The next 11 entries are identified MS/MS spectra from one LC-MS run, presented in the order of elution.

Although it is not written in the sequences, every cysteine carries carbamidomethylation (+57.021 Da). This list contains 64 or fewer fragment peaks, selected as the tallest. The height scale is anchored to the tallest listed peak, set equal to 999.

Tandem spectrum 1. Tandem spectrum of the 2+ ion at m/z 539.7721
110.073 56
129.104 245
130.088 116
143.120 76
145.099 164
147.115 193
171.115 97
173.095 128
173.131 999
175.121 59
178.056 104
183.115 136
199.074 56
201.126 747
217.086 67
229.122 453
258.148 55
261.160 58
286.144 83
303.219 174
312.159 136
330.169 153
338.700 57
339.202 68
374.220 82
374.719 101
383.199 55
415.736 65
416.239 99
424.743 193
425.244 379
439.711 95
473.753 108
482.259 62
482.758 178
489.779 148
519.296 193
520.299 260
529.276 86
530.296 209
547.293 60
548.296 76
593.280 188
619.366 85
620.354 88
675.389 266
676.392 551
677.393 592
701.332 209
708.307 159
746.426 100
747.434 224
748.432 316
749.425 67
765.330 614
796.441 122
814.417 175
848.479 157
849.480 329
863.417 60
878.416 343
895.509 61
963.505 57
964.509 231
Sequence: SIIGDGGAM(+15.99)GGK, near certain, 99%
Precursor error: +15.9 ppm | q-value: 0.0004 | From protein: Proline--tRNA ligase (proS, A0AAW8RAA0) | Protein's organism: Carnobacterium divergens
Peaks accounted for: a(2) 173.131; b(2) 201.126; y(9) 765.330; y(10) 878.416; y(1)-18 129.104; y(9)-64 701.332; y(1) 147.115; y(7) 593.280; y(10)-64 814.417; y(8) 708.307; b(2)-18 183.115; y(1)-17 130.088; y(10)^2 439.711; internal IGD 286.144; y(3) 261.160

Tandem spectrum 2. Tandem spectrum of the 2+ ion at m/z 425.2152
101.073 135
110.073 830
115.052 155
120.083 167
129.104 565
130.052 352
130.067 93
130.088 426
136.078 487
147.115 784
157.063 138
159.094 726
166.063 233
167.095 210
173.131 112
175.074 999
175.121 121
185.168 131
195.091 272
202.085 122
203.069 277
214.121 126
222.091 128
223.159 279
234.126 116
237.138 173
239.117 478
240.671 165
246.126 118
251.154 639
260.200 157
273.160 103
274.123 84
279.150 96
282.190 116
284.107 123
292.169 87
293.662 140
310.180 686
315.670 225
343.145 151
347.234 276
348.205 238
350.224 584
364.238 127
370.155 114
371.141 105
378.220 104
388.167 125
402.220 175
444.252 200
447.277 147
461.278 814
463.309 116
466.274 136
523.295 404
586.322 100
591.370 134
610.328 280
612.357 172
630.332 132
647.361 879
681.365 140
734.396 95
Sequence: DSWNSIK, near certain, 99%
Precursor error: +15.3 ppm | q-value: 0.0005 | From protein: Iron ABC transporter substrate-binding protein (CKN69_11955, A0A7Z8CYP6) | Protein's organism: Carnobacterium divergens
Peaks accounted for: a(2) 175.074; y(5) 647.361; y(4) 461.278; y(1) 147.115; Imm-W 159.094; y(1)-18 129.104; y(1)-17 130.088; b(2) 203.069; y(3) 347.234; y(5)-17^2 315.670; y(4)-17 444.252; y(2) 260.200; y(5)-17 630.332; internal SWN 388.167; internal SWN-18 370.155; b(3)-18 371.141; y(6) 734.396
Probably co-isolated: VLHIQASGGVYK (3+, m/z 424.58): y(2) 310.180; b(3) 350.224; b(4) 463.309; y(4) 466.274; y(5) 523.295; b(5) 591.370; y(6) 610.328; y(7) 681.365

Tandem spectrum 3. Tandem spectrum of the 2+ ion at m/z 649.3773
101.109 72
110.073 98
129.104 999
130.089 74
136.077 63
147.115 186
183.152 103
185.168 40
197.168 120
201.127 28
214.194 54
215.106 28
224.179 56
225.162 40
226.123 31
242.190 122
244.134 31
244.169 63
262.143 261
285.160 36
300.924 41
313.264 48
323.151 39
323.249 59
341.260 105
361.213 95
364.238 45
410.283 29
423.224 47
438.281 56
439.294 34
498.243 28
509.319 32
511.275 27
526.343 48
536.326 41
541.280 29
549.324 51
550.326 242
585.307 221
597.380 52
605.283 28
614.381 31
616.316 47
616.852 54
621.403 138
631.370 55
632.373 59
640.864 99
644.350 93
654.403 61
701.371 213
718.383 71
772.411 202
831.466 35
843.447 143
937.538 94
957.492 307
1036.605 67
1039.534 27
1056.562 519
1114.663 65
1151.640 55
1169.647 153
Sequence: KIVNAAGPWVDK, near certain, 99%
Precursor error: +16.2 ppm | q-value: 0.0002
Peaks accounted for: y(1)-18 129.104; y(10) 1056.562; y(9) 957.492; y(2) 262.143; y(6) 701.371; y(7) 772.411; y(1) 147.115; y(11) 1169.647; y(8) 843.447; b(2) 242.190; b(3) 341.260; precursor-17^2 640.864; y(3) 361.213; b(9) 937.538; y(5) 644.350; y(1)-17 130.089; a(1) 101.109; b(10) 1036.605; b(7) 654.403; b(3)-18 323.249; b(4)-17 438.281; b(2)-18 224.179; b(11) 1151.640; a(2) 214.194; b(6) 597.380; a(3) 313.264; b(5) 526.343; b(2)-17 225.162; internal VNA 285.160; b(5)-17 509.319; internal AGP 226.123; y(2)-18 244.134; internal PWVD 498.243; internal VD 215.106; y(10)-17 1039.534

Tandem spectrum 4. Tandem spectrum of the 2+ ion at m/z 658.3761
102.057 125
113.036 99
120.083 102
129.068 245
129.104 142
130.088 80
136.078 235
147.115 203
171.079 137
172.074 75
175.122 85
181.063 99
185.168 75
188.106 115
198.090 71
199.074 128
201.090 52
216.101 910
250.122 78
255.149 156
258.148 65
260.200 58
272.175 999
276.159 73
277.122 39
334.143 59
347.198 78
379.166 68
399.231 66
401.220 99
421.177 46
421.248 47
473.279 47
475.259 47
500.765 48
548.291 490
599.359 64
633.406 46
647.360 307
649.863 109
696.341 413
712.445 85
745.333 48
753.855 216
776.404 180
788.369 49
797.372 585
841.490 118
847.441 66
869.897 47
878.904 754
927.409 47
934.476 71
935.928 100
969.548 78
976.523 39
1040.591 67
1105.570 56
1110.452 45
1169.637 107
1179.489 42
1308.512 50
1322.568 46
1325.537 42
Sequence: RLETVLEQAEK, very likely, 90%
Precursor error: +17.7 ppm | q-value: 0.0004 | From protein: Putative competence-damage inducible protein (cinA, A0A7Z8G3Z2) | Protein's organism: Carnobacterium divergens
Peaks accounted for: y(1) 147.115; y(1)-18 129.104; Imm-E 102.057; b(7) 841.490; precursor-17^2 649.863; b(10) 1169.637; b(6) 712.445; y(1)-17 130.088; y(3) 347.198; b(8) 969.548; y(2) 276.159; b(9) 1040.591; y(2)-18 258.148; b(5) 599.359; y(4) 475.259; b(7)^2 421.248
Probably co-isolated: TNYSDGRDESAEVFEPR (3+, m/z 657.98): y(1) 175.122; b(2) 216.101; y(2) 272.175; b(3) 379.166; y(3) 401.220; y(4) 548.291; y(5) 647.360; y(6) 776.404; y(7) 847.441; y(8) 934.476; b(12) 1325.537

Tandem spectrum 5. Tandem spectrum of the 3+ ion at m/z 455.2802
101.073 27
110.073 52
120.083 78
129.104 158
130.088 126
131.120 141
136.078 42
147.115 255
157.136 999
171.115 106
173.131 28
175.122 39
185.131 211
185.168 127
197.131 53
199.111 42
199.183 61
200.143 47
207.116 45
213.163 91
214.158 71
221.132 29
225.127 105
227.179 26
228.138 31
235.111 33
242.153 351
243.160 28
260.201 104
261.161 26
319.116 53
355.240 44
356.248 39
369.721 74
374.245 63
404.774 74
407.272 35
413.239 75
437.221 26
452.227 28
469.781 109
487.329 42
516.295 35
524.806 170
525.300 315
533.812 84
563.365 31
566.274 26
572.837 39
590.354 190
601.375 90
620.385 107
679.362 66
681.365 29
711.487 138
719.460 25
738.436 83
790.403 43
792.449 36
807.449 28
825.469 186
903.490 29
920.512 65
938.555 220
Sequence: AIIQLSHNLNIK, near certain, 99%
Precursor error: +15.0 ppm | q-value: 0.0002 | From protein: EAL domain-containing protein (CKN69_05685, A0A7Z8CYS3) | Protein's organism: Carnobacterium divergens
Peaks accounted for: a(2) 157.136; internal IQ 242.153; y(9)-17^2 525.300; y(1) 147.115; y(8) 938.555; b(2) 185.131; y(10)^2 590.354; y(7) 825.469; y(9)-18^2 524.806; y(1)-18 129.104; y(1)-17 130.088; y(8)^2 469.781; y(2) 260.201; y(5) 601.375; y(9)^2 533.812; y(6) 738.436; y(7)^2 413.239; y(6)^2 369.721; internal IQ-28 214.158; y(3) 374.245; internal II-28 199.183; Imm-H 110.073; internal NL-28 200.143; internal IIQ 355.240; y(4) 487.329; internal NL 228.138; Imm-Q 101.073; internal II 227.179

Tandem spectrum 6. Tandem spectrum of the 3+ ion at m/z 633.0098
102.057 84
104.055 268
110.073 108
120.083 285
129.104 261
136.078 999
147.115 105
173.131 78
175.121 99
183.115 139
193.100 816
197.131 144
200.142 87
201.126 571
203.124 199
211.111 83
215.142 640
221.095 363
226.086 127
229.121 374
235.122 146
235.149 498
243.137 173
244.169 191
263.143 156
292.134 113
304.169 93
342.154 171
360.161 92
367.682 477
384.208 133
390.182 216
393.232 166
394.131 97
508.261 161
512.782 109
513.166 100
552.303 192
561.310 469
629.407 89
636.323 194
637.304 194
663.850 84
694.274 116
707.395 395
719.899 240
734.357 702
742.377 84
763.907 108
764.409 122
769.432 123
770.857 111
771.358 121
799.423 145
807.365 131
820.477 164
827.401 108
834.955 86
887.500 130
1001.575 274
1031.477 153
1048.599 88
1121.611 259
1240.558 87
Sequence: EVMVGFLPHTEVVTNPK, near certain, 99%
Precursor error: +13.7 ppm | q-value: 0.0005 | From protein: Divalent metal cation transporter MntH (mntH, A0A5F0MCW5) | Protein's organism: Carnobacterium divergens
Peaks accounted for: a(2) 201.126; y(10)^2 561.310; b(2) 229.121; Imm-F 120.083; Imm-M 104.055; y(1)-18 129.104; y(10) 1121.611; y(13)^2 719.899; y(10)-18^2 552.303; y(2) 244.169; b(3)-18 342.154; y(8) 887.500; y(14)^2 769.432; y(9)^2 512.782; Imm-H 110.073; y(1) 147.115; internal VGF 304.169; b(3) 360.161; y(15)^2 834.955; a(1) 102.057; b(2)-18 211.111

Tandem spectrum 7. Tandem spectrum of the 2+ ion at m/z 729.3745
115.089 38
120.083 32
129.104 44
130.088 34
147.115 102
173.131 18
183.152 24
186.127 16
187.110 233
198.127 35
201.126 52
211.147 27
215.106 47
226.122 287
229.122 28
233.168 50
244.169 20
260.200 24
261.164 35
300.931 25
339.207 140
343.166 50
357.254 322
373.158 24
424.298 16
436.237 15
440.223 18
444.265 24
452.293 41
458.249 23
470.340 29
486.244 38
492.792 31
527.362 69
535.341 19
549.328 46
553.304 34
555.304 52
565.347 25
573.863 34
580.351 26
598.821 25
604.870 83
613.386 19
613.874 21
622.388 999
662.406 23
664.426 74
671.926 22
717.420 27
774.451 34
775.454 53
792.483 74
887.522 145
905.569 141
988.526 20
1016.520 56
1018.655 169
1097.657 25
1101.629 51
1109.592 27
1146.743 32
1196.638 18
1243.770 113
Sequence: DLNVSQFSTATFK, very likely, 90%
Precursor error: +10.0 ppm | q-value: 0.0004
Peaks accounted for: y(1) 147.115; y(9) 1016.520; a(2) 201.126; b(3) 343.166; y(1)-17 130.088; Imm-F 120.083; b(2) 229.122

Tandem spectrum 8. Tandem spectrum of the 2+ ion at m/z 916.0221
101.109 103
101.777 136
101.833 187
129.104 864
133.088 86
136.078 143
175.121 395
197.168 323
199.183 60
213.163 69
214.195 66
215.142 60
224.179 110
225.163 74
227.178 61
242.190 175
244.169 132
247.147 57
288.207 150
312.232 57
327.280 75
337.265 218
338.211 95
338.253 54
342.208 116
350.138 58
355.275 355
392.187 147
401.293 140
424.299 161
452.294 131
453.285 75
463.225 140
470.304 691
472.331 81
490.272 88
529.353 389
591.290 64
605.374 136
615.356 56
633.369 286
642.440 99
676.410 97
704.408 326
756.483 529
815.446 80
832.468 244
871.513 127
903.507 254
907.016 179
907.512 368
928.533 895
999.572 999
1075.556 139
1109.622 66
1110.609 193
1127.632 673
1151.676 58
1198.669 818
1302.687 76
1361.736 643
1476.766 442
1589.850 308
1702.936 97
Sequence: KLLDYAQAGDNIGALLR, near certain, 99%
Precursor error: +16.2 ppm | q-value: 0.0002
Peaks accounted for: y(10) 999.572; y(9) 928.533; y(12) 1198.669; b(4) 470.304; y(11) 1127.632; y(13) 1361.736; y(7) 756.483; y(14) 1476.766; y(1) 175.121; y(5) 529.353; precursor-17^2 907.512; b(3) 355.275; b(6) 704.408; y(15) 1589.850; b(5) 633.369; b(8) 903.507; b(7) 832.468; b(3)-18 337.265; y(11)-17 1110.609; precursor-18^2 907.016; b(2) 242.190; y(2) 288.207; internal LDY 392.187; Imm-Y 136.078; y(3) 401.293; internal LDYA 463.225; b(10) 1075.556; a(5) 605.374; b(4)-18 452.294; y(8) 871.513; internal LLD 342.208; b(2)-18 224.179; a(1) 101.109; y(6) 642.440; a(6) 676.410; y(16) 1702.936; y(4) 472.331; b(7)-17 815.446; b(12) 1302.687; a(3) 327.280; b(2)-17 225.163; a(2) 214.195; y(11)-18 1109.622; internal LL 227.178; internal LL-28 199.183; internal DYA 350.138; b(5)-18 615.356

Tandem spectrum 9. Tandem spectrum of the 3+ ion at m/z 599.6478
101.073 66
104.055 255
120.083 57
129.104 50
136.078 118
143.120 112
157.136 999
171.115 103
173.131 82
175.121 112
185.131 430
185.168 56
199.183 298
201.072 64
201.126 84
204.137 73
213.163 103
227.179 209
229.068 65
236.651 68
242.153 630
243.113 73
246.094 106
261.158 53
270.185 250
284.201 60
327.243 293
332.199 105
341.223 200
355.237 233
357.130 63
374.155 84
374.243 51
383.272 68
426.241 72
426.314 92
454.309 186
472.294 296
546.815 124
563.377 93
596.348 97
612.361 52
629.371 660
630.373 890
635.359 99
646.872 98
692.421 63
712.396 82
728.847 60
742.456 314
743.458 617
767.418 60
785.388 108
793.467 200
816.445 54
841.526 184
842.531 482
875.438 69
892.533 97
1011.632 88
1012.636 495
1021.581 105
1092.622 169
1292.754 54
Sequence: MNQMTVAEVTEFLKR, near certain, 99%
Precursor error: +14.2 ppm | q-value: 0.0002 | From protein: Uncharacterized protein (CKN69_07355, A0A2R8A3B0) | Protein's organism: Carnobacterium divergens
Peaks accounted for: Imm-M 104.055; y(6) 793.467; y(9) 1092.622; y(9)^2 546.815; y(1) 175.121; b(2) 246.094; y(8) 1021.581; y(11)^2 646.872; y(7) 892.533; y(10)^2 596.348; y(4) 563.377; b(3) 374.155; y(12)^2 712.396; Imm-Q 101.073; b(2)-17 229.068; b(3)-17 357.130; y(5) 692.421; y(13)-18^2 767.418; Imm-F 120.083; y(11) 1292.754
Probably co-isolated: AIGLVLPSLQGK (2+, m/z 598.38): b(2) 185.131; y(2) 204.137; b(3) 242.153; y(3) 332.199; b(4) 355.237; b(5) 454.309; y(6) 629.371; y(7) 742.456; y(8) 841.526; y(10) 1011.632

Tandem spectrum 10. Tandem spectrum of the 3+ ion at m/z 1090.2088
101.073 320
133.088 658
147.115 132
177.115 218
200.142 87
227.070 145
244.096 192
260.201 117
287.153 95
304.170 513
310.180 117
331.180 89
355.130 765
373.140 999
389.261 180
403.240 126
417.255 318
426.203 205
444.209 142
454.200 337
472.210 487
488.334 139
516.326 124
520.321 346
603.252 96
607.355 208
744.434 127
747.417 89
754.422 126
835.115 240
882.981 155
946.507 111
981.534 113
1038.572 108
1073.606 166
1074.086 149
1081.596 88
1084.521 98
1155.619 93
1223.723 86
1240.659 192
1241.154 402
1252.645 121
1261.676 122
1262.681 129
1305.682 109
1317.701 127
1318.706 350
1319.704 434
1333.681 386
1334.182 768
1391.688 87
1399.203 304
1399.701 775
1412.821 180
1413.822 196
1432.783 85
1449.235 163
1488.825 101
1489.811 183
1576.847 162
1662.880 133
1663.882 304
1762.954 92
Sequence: EDQVMGEGNYALAGHNMIDKDLLFSPLYK, very likely, 90%
Precursor error: +14.2 ppm | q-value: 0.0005 | From protein: Class A sortase (CKN69_08945, A0A2R7ZVL6) | Protein's organism: Carnobacterium divergens
Peaks accounted for: b(3) 373.140; y(25)^2 13C 1399.701; y(24)^2 13C 1334.182; b(3)-18 355.130; b(4) 472.210; y(22)^2 13C 1241.154; y(24)^2 1333.681; y(4) 520.321; b(4)-18 454.200; Imm-Q 101.073; y(25)^2 1399.203; y(5) 607.355; internal GEG 244.096; y(22)^2 1240.659; b(2)-18 227.070; y(1) 147.115; y(6) 754.422; y(2) 310.180; y(17)^2 981.534; precursor-17^3 1084.521; b(5) 603.252; y(10) 1223.723
Probably co-isolated: FGVIVSSGIGGMNTIQEQVIK (2+, m/z 1089.10): y(2) 260.201; b(3) 304.170; b(4) 417.255; b(5) 516.326; y(6) 744.434; b(8) 747.417; y(12) 1317.701

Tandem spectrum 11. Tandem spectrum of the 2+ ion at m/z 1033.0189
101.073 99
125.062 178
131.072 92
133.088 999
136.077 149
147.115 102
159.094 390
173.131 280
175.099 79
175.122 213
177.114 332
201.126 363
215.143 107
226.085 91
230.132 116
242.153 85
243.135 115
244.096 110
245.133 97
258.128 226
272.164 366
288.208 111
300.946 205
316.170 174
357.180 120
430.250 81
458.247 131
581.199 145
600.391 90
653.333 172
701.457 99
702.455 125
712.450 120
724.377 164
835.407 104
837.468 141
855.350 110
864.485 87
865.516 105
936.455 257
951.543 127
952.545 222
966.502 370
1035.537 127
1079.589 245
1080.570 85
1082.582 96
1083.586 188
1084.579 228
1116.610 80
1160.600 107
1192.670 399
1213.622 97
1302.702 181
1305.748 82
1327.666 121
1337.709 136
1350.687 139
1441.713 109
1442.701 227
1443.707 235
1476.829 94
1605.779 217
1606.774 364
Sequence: ENESEGNILIELANQTYK, very likely, 90%
Precursor error: +10.7 ppm | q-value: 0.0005 | From protein: ATP-dependent helicase/nuclease subunit A (addA, A0A7Z8G4J8) | Protein's organism: Carnobacterium divergens
Peaks accounted for: y(10) 1192.670; y(8) 966.502; y(9) 1079.589; y(5) 653.333; y(6) 724.377; Imm-Y 136.077; y(7) 837.468; b(2) 244.096; b(8)-18 855.350; y(1) 147.115; Imm-Q 101.073; y(13) 1476.829; b(2)-18 226.085; y(11) 1305.748

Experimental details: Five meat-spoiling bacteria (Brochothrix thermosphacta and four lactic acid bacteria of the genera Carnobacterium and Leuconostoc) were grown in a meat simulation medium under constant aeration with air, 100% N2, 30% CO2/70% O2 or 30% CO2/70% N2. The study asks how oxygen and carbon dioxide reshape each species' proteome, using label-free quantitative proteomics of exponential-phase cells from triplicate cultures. Sample conditions: material: bacterial cells; medium: meat simulation medium; time: exponential growth phase. Cleaved with trypsin. MS/MS on Q Exactive HF-X, fragmentation by HCD.